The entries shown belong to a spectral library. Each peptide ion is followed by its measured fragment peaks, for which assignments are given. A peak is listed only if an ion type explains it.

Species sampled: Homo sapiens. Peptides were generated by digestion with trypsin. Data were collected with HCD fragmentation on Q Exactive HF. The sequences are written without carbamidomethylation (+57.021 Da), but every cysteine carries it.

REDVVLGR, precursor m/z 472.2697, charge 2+
> 157.1083 : 130 (y1-H2O)
> 158.0924 : 262 (y1-NH3)
> 175.1190 : 645 (y1)
> 215.1139 : 211 (y2-NH3)
> 232.1405 : 67 (y2)
> 286.1527 : 66 (b2)
> 328.1979 : 134 (y3-NH3)
> 345.2243 : 65 (y3)
> 384.1508 : 118 (b3-NH3)
> 401.1782 : 502 (b3)
> 444.2934 : 93 (y4)
> 463.7563 : 1000 (prec-NH3++)
> 483.2196 : 67 (b4-NH3)
> 500.2442 : 242 (b4)
> 543.3614 : 479 (y5)
> 571.3204 : 67 (a5)
> 582.2881 : 97 (b5-NH3)
> 599.3149 : 364 (b5)
> 658.3881 : 217 (y6)
> 684.4037 : 92 (a6)
> 712.3984 : 167 (b6)
> 769.4197 : 172 (b7)
> 787.4305 : 288 (y7)
Certainty: 0.99

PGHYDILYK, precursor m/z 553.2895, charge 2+
> 127.0866 : 103 (a2)
> 129.1024 : 1000 (y1-H2O)
> 130.0864 : 542 (y1-NH3)
> 136.0759 : 939 (imm. Y)
> 147.1129 : 801 (y1)
> 155.0815 : 111 (b2)
> 292.1409 : 75 (b3)
> 310.1765 : 254 (y2)
> 476.2506 : 199 (y7++)
> 504.7610 : 102 (y8++)
> 570.2300 : 131 (b5)
> 683.3148 : 157 (b6)
> 796.3989 : 97 (b7)
> 814.4341 : 150 (y6)
Certainty: 0.99